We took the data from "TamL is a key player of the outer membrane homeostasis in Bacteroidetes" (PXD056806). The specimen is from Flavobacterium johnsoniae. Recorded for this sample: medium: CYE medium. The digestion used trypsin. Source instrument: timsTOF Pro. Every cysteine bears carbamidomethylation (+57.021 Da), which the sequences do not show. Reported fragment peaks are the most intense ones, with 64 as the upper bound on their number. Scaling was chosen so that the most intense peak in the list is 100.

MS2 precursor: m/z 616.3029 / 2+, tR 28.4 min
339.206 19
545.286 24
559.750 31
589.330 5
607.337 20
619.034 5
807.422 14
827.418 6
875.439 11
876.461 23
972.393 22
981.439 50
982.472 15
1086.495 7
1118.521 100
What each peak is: 559.750 -> y9^2+ | 972.393 -> b8 | 981.439 -> y8 | 1118.521 -> y9
Proposed sequence: LHYNDVDDLK
Probability correct: 90%
Alternative assignments: nothing close
PTMs: none
Mass error: +2.6 ppm